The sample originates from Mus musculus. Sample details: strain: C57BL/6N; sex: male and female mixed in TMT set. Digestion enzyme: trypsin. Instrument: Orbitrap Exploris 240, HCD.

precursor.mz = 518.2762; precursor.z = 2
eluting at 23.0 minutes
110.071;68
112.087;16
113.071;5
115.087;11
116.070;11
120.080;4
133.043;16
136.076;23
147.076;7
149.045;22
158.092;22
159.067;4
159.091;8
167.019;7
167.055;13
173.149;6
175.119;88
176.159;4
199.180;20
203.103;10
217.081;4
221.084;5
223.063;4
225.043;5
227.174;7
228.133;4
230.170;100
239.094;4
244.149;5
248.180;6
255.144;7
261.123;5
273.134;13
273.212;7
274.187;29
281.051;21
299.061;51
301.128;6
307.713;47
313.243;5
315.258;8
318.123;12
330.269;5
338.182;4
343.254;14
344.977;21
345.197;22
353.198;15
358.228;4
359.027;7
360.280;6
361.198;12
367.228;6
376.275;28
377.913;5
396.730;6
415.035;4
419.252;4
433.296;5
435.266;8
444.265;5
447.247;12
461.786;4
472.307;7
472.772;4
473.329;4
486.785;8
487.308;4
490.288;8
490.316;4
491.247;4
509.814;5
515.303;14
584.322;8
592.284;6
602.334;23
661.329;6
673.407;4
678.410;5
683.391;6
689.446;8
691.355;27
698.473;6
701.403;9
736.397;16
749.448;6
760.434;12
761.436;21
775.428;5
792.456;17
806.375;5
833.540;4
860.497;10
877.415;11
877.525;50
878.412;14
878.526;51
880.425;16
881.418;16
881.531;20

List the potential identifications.
[TMT6plex]-DVASVC[Carbamidomethyl]R (prob. 99%)

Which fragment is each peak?
175.119 = y1, 592.284 = y5, 691.355 = y6, 345.197 = b1, 444.265 = b2, 515.303 = b3, 602.334 = b4, 701.403 = b5, 158.092 = y1-NH3, 318.123 = y2-NH3, 584.322 = b4-H2O, 683.391 = b5-H2O, 487.308 = a3, 673.407 = a5, 112.087 = imm. R-NH3, 133.043 = imm. C(cam), 230.170 = intact tag

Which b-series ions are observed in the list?
b1, b2, b3, b4 and b5.

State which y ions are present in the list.
y1, y5 and y6.